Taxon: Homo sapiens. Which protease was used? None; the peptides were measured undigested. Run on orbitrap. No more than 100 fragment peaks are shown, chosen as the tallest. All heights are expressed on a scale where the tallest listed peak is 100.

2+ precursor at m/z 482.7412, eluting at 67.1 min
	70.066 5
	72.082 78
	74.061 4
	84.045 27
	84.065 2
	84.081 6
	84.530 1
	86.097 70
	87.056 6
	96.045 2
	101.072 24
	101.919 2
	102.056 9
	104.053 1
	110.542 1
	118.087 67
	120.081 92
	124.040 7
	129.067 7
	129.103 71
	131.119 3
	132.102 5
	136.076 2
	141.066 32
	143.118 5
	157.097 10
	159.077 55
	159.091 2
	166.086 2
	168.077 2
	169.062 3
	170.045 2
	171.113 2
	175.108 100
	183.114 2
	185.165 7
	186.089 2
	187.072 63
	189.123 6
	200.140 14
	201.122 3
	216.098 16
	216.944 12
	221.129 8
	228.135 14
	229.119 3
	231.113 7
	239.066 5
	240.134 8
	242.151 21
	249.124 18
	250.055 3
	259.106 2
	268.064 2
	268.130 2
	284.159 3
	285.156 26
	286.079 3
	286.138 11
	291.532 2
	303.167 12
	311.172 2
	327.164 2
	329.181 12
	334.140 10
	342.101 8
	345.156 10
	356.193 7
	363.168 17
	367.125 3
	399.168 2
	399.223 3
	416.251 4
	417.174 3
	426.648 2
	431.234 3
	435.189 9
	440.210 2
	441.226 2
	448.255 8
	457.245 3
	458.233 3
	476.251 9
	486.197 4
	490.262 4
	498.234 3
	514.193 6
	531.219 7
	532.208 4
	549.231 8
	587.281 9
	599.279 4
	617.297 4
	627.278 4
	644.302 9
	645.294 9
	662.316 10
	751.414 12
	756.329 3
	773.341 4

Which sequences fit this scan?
{"GEFTNLQGV": "firm, 99%"}

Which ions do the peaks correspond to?
118.087 (y1); 175.108 (y2); 303.167 (y3); 416.251 (y4); 187.072 (b2); 334.140 (b3); 435.189 (b4); 549.231 (b5); 662.316 (b6); 157.097 (y2-H2O); 285.156 (y3-H2O); 286.138 (y3-NH3); 399.223 (y4-NH3); 169.062 (b2-H2O); 417.174 (b4-H2O); 531.219 (b5-H2O); 532.208 (b5-NH3); 644.302 (b6-H2O); 645.294 (b6-NH3); 773.341 (b7-NH3); 159.077 (a2); 186.089 (internal QG); 200.140 (internal NL-CO); 216.098 (internal TN); 221.129 (internal FT-CO); 228.135 (internal NL); 231.113 (internal FT-H2O); 242.151 (internal LQ); 249.124 (internal FT); 311.172 (internal TNL-H2O); 329.181 (internal TNL); 345.156 (internal FTN-H2O); 356.193 (internal NLQ); 363.168 (internal FTN); 457.245 (internal TNLQ); 476.251 (internal FTNL); 72.082 (V immonium); 74.061 (T immonium); 84.045 (E-H2O immonium); 86.097 (L/I immonium); 87.056 (N immonium); 101.072 (Q immonium); 102.056 (E immonium); 120.081 (F immonium)

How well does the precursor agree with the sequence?
The computed m/z is 482.7404; the error is therefore +1.7 ppm.